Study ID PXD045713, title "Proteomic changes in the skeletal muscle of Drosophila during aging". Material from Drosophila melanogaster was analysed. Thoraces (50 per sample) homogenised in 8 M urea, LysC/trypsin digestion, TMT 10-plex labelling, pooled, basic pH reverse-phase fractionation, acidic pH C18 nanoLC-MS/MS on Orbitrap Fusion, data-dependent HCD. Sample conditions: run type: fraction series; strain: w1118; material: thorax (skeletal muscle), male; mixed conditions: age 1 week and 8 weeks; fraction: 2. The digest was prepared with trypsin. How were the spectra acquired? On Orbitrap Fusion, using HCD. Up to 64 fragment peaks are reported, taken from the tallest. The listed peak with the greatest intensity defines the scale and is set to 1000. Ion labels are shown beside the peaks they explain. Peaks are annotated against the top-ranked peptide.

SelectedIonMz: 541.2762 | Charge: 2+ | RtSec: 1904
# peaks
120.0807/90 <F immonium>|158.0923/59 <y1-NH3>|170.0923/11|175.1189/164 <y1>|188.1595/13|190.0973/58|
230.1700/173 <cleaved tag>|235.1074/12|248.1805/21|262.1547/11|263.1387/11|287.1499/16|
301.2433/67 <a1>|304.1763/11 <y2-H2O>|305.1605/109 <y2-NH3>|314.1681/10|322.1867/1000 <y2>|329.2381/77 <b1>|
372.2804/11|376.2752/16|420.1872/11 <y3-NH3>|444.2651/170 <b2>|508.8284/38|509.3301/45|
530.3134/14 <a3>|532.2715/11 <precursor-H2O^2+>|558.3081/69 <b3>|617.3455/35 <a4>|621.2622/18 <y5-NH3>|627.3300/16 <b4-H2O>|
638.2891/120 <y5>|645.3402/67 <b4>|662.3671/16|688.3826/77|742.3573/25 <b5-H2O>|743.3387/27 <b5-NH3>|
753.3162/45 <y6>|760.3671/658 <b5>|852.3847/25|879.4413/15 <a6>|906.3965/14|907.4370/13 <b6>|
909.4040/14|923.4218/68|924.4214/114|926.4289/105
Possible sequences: {"[+229.1629]-VDNSDFR": "99%"}
Mods: a TMT 6/10/11-plex tag on the N-terminus
Theoretical neutral mass: 1080.5403 Da
Error: -2.2 ppm
Intensity explained: 81%
Bonds covered: 6 of 6
Residues whose order the peaks leave open: none